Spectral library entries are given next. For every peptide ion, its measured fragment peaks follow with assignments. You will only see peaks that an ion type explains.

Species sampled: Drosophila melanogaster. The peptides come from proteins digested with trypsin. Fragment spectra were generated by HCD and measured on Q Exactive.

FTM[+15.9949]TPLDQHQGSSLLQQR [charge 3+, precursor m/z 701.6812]
101.071	29 (imm(Q))
110.072	73 (imm(H))
120.081	100 (imm(F))
175.119	48 (y1)
221.128	33 (a2)
326.169	11 (internal PLD)
431.238	13 (y3)
544.317	9 (y4)
591.290	12 (internal PLDQH)
632.336	11 (y11-H2O²⁺)
632.828	15 (y11-NH3²⁺)
803.919	50 (y14²⁺)
804.420	55 (y14²⁺+i)
845.929	9 (y15-NH3²⁺)
854.441	21 (y15²⁺)
888.490	52 (y8)
1016.550	34 (y9)
1153.615	18 (y10)
How sure: confident

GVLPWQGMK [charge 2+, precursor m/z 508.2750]
101.071	13 (imm(Q))
104.053	11 (imm(M))
129.102	82 (a2)
130.086	15 (y1-NH3)
147.113	21 (y1)
157.097	44 (b2)
159.092	11 (imm(W))
183.149	6 (internal LP-CO)
211.143	4 (internal LP)
256.144	13 (internal PW-CO)
270.181	7 (b3)
278.152	4 (y2)
284.138	21 (internal PW)
335.175	16 (y3)
373.686	57 (y6²⁺)
412.197	18 (internal PWQ)
430.228	5 (y7²⁺)
445.224	10 (y4-H2O)
446.207	17 (y4-NH3)
463.233	22 (y4)
469.220	12 (internal PWQG)
600.255	6 (internal PWQGM)
649.311	33 (y5)
746.364	100 (y6)
859.449	13 (y7)
How sure: confident

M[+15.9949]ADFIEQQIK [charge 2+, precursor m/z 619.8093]
101.071	33 (imm(Q))
102.055	16 (imm(E))
120.081	73 (imm(F))
129.102	45 (y1-H2O)
130.086	33 (y1-NH3)
147.113	46 (y1)
155.081	25 (b2-CH4SO)
191.085	100 (a2)
219.080	80 (b2)
260.196	16 (y2)
270.108	26 (b3-CH4SO)
334.106	53 (b3)
368.155	20 (internal EQQ-H2O)
370.247	13 (y3-H2O)
371.230	12 (y3-NH3)
376.187	18 (internal DFI)
386.166	17 (internal EQQ)
388.257	13 (y3)
417.176	9 (b4-CH4SO)
481.177	16 (b4)
499.289	16 (y4-NH3)
516.319	16 (y4)
627.345	14 (y5-H2O)
645.356	56 (y5)
758.440	35 (y6)
905.509	35 (y7)
1020.537	32 (y8)
1091.581	11 (y9)
How sure: confident